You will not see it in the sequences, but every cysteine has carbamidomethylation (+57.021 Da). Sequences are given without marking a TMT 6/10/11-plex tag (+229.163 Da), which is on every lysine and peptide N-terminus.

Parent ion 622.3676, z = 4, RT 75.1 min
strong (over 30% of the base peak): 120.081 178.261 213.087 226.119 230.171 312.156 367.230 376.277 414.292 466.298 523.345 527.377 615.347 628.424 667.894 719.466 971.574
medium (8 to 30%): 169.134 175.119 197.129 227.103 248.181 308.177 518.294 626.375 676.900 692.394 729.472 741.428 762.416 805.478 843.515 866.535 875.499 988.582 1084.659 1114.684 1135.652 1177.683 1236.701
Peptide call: ALLTTNQLPQPDVFPVFK - 99%
Mods: only the fixed ones; Theoretical neutral mass: 2485.4350 Da; Error: +2.5 ppm; Bonds covered: 12 of 17; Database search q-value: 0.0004; Protein: Apoptosis antagonizing transcription factor (Aatf, A0A8C2LHT3); Measured neutral mass: 2485.441 Da; Order not shown by the fragments: A1-L2, P9-Q10, P11-V13, P15-V16
Annotated peaks: 523.35 is y2, 376.28 is y1, 719.47 is y4, 230.17 is tag ion, 120.08 is F immonium, 527.38 is b3, 226.12 is int. PQ, 971.57 is b7, 628.42 is b4, 213.09 is int. PD, 414.29 is b2, 312.16 is int. PDV, 169.13 is int. PV-CO, 197.13 is int. PV, 729.47 is b5, 1084.66 is b8, 843.52 is b6, 866.54 is y5, 1177.68 is y8
Likely interfering peptide: HVPELPVIHTFLLFPTIER (4+, m/z 622.61): 175.12 is y1, 466.30 is b2, 518.29 is y4, 615.35 is y5, 692.39 is b4, 762.42 is y6, 805.48 is b5, 875.50 is y7, 988.58 is y8, 1114.68 is b8, 1135.65 is y9, 1236.70 is y10

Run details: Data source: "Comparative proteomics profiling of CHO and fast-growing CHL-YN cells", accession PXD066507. The sample originates from Cricetulus griseus. Experimental condition: tmt channels: CHO-K1-IgG cells, CHL-YN-IgG cells, lung tissue (triplicates); fraction: 24. Enzymatic digestion was performed using trypsin. Fragmentation by HCD; spectra measured on Orbitrap Fusion Lumos.